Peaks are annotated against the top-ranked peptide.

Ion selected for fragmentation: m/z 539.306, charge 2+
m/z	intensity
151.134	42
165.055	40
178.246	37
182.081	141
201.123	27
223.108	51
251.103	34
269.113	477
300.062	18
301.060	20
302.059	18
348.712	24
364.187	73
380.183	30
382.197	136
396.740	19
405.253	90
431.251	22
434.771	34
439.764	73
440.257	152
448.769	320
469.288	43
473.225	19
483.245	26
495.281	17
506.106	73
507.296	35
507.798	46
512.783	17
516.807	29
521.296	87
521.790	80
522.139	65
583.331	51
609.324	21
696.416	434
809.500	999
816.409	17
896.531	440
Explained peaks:
y1 182.08
internal-LS 201.12
y2-H2O 251.10
y2 269.11
b6^2 348.71
y3-H2O 364.19
y3 382.20
b7-NH3^2 396.74
b7^2 405.25
b8-H2O^2 439.76
b8-NH3^2 440.26
b8^2 448.77
b4 469.29
y4 495.28
b5 583.33
y5 609.32
b6 696.42
b7 809.50
b8 896.53
Best hit: RLAQNILSY
Est. probability: 85%
Other possibilities: LQRANLLSY 15%
The evidence is split between these peptides.
Mods: none | Elemental formula: C48H80N14O14 | Calculated mass: 1076.5978 Da | Protein match: BAG family molecular chaperone regulator 5 (BAG5, Q9UL15) | Neutral mass: 1076.597 Da | Residues the ladder does not order: R1-Q4

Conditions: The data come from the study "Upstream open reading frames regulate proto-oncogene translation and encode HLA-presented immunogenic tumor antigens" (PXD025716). Biological source: Homo sapiens. Sample details: material: CD34-enriched hematopoietic progenitor cells from mobilized blood; clinical group: benign (no hematological malignancy); extract: HLA class I peptides (W6/32 immunoaffinity); method: nano-LC-MS/MS, Orbitrap Fusion Lumos, CID, positive. Which protease was used? None; the peptides were measured undigested. The experiment used CID for fragmentation.